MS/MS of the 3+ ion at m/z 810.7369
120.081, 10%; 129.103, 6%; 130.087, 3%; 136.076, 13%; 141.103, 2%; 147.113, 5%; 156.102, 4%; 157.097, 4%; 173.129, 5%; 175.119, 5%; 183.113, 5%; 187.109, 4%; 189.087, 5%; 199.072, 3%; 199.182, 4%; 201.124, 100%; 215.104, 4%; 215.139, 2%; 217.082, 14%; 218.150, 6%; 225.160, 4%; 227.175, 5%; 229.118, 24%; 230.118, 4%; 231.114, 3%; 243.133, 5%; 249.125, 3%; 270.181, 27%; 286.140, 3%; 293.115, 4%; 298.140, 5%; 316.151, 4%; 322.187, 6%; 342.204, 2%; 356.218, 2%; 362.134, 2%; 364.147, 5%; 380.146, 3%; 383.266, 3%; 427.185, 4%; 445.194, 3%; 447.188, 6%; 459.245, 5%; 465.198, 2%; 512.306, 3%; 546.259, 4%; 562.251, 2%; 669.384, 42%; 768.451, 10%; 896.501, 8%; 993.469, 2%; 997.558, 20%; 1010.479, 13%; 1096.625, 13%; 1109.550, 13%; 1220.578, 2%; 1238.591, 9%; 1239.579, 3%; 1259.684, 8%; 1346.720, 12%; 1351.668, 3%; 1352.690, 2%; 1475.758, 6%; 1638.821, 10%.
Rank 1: DISEFTVYESYVTQVPLHFR (very strong, 99%)
Elemental formula: C113H164N26O34
Precursor error: -0.6 ppm
Backbone bonds with an ion: 15 of 19
Protein's organism: Bacillus subtilis
Stretches of unproven order: D1-I2, F5-V7, P16-L17
Ions assigned:
mz,ion
120.081,imm(F)
136.076,imm(Y)
175.119,y1
189.087,int(SE-CO)
199.072,int(SE-H2O)
201.124,a2
217.082,int(SE)
229.118,b2
231.114,int(FT-H2O)
249.125,int(FT)
293.115,int(YE)
298.140,b3-H2O
316.151,b3
322.187,y2
362.134,int(YES-H2O)
364.147,int(SEF)
380.146,int(YES)
427.185,b4-H2O
445.194,b4
459.245,y3
465.198,int(SEFT)
669.384,y5
768.451,y6
896.501,y7
997.558,y8
1096.625,y9
1259.684,y10
1346.720,y11
1475.758,y12
1638.821,y13

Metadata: Sample origin: Bacillus subtilis subsp. subtilis str. 168. Sample details: strain: 168. The digestion used trypsin. The data come from Q Exactive.